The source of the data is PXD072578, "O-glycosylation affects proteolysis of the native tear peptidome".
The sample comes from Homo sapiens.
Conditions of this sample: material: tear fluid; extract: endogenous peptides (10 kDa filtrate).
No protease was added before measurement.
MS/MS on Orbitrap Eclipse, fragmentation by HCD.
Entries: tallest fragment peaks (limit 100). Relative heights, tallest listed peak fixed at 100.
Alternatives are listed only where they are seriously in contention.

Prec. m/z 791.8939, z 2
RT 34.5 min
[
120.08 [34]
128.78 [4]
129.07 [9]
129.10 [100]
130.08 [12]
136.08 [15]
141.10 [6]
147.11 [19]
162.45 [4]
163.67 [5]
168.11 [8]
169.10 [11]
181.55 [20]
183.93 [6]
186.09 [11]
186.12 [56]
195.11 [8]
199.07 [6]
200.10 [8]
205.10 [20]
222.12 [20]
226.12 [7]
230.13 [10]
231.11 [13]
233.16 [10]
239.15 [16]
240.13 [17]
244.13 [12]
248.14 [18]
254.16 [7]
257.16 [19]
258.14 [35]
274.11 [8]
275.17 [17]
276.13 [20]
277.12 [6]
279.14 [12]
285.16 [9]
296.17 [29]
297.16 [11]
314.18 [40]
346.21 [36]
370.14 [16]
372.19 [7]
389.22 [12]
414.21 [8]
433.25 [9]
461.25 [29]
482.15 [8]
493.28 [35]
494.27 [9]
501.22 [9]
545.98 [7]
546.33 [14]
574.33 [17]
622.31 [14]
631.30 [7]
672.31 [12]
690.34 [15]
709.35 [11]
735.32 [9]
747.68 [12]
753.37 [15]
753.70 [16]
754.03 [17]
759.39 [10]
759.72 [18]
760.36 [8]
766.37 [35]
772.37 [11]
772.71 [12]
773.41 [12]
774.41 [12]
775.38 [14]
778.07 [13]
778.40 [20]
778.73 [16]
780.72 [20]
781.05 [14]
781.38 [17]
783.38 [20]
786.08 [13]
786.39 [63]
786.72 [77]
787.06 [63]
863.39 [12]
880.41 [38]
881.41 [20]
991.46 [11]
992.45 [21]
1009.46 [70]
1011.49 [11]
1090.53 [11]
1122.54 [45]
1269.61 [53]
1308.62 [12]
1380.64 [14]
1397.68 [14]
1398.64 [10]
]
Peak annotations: y(1) at 147.11, y(2) at 275.17, y(3) at 346.21, y(4) at 493.28, y(5) at 622.31, y(6) at 709.35, y(7) at 766.37, y(8) at 880.41, y(9) at 1009.46, y(10) at 1122.54, y(11) at 1269.61, y(12) at 1397.68, b(2) at 186.12, b(3) at 314.18, b(4) at 461.25, b(5) at 574.33, b(10) at 1090.53, b(12) at 1308.62, y(1)-H2O at 129.10, y(1)-NH3 at 130.08, y(2)-H2O at 257.16, y(2)-NH3 at 258.14, y(8)-NH3 at 863.39, y(9)-H2O at 991.46, y(9)-NH3 at 992.45, y(12)-NH3 at 1380.64, y(12)-H2O^2 at 690.34, b(2)-H2O at 168.11, b(2)-NH3 at 169.10, b(3)-H2O at 296.17, b(3)-NH3 at 297.16, parent-NH3^2 at 783.38, int AQ at 200.10, int QF-CO at 248.14, int QF at 276.13, int QFI at 389.22, Imm-F at 120.08
Possible identities:
1) GKQFIENGSEFAQK	0.99
Modifications: none
Calculated monoisotopic mass: 1581.7787 Da
Precursor mass error: -3.5 ppm
Explained intensity: 52%
Bond coverage: 12 of 13
Neutral mass: 1581.773 Da
Stretches of unproven order: G1-K2